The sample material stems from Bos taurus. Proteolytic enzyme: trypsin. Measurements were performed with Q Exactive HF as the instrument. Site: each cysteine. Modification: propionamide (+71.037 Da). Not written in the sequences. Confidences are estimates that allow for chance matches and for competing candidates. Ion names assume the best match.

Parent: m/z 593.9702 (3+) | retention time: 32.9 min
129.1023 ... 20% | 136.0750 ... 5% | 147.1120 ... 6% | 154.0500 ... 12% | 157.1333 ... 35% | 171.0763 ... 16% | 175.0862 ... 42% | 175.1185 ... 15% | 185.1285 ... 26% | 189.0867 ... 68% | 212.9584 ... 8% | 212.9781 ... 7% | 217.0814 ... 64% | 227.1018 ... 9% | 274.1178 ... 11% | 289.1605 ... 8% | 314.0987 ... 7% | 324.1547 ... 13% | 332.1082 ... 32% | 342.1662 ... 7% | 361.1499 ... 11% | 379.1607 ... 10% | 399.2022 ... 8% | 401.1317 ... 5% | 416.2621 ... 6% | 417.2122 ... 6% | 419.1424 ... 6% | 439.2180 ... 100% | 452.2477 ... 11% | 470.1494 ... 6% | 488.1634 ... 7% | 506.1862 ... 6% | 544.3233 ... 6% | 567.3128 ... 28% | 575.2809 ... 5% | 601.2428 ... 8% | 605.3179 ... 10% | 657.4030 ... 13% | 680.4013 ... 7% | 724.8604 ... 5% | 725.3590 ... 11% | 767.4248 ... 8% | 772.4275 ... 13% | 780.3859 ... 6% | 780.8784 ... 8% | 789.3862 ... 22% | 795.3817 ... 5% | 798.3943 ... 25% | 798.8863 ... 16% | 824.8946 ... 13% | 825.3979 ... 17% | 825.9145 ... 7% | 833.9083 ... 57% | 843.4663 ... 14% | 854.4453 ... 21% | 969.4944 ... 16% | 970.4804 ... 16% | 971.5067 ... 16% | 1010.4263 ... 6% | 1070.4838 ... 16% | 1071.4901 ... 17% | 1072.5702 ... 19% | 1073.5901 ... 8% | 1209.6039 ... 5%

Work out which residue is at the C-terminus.
It is arginine (R).

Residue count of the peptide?
15 amino acid residues.

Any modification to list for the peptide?
No modifications to list.

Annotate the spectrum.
{"157.1333": "a_2", "175.1185": "y_1", "185.1285": "b_2", "416.2621": "y_3", "544.3233": "y_4", "605.3179": "y_10++", "657.4030": "y_5", "724.8604": "y_12-H2O++", "725.3590": "y_12-NH3++", "772.4275": "y_6", "789.3862": "y_13-H2O++", "798.3943": "y_13++", "824.8946": "y_14-H2O++", "825.3979": "y_14-NH3++", "833.9083": "y_14++", "843.4663": "y_7", "1072.5702": "y_9"}

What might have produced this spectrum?
IAEQEHTQADLQQLR
Confidence: 0.99
Further peaks fit a co-eluting peptide: SEDSSIKPPEP (2+), giving b_2 217.0814, b_3 332.1082, y_3 342.1662, b_4 419.1424, y_4 439.2180, y_5 567.3128, y_7 767.4248